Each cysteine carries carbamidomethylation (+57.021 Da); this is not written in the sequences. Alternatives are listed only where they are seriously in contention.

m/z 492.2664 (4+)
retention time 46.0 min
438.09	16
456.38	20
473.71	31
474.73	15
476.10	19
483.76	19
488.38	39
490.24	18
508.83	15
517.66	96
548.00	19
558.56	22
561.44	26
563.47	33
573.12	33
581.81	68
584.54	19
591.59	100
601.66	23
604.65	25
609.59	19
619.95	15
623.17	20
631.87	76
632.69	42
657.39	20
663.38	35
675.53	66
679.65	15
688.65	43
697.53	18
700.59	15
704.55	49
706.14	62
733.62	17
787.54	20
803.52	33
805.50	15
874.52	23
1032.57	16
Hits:
  SRFTVLTESAAKNTDAVR, confident, 98%
Formula: C83H140N26O29
Calculated monoisotopic mass: 1965.0280 Da
Share of listed intensity explained: 43%
From protein: Neurofilament light polypeptide (NEFL, A0ABM5EP57)
Observed mass: 1965.036 Da
Order not fixed by the main ion series: S1-V5, T14-R18
Peak identities: 591.59 [b5], 631.87 [y12++], 675.53 [y6], 704.55 [b6], 688.65 [y13++], 803.52 [y7], 473.71 [y9++], 561.44 [y5], 874.52 [y8], 787.54 [b7-H2O], 657.39 [y6-H2O], 438.09 [y8++], 1032.57 [y10], 679.65 [y13-H2O++], 805.50 [b7]

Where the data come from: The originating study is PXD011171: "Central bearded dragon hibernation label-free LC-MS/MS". In terms of species, the sample is from Pogona vitticeps. Digestion was done with trypsin. Spectrometer: Orbitrap Fusion Lumos. Fragment m/z values are accurate only to about 0.5.